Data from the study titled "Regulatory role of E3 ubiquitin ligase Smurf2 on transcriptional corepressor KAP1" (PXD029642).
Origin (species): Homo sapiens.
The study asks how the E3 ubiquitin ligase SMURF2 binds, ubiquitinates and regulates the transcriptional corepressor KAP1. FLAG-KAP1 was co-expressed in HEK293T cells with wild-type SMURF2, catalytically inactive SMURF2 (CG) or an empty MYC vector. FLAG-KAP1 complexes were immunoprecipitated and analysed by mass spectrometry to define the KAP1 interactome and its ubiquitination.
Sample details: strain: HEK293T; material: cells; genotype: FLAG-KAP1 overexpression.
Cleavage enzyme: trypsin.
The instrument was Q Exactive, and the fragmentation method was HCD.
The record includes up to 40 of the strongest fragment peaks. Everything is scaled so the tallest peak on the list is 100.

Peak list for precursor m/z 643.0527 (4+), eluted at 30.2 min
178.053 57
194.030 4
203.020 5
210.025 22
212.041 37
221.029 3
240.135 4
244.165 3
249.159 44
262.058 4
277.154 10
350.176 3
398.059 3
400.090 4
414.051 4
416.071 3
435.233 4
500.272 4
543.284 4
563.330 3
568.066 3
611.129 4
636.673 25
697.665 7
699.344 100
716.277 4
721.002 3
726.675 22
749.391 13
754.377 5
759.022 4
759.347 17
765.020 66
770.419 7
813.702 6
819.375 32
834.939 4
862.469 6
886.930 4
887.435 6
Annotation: {"435.233": "y3 +PYR", "563.330": "y4 +K", "749.391": "y6 +GE", "862.469": "y7 +I", "500.272": "y8 2+ +H", "754.377": "y12 2+", "886.930": "y14 2+ +HQ", "697.665": "y17 3+ +GNF", "726.675": "y18 3+ +S", "765.020": "y19 3+ +D", "819.375": "y20 3+ +Y", "277.154": "b2 +LY", "249.159": "a2", "887.435": "y14 2+ isotope"}
Candidates: {"LYDSGNFHQHQNEHIGEKPYR": 0.99}
Modified residues: none; Formula: C113H161N35O35; Calculated mass: 2568.1894 Da; Explained intensity: 40%; Bonds covered: 11 of 20; Precursor neutral mass: 2568.182 Da; Residues whose order the peaks leave open: G5-F7, H8-Q9, H10-E13, G16-E17, P19-R21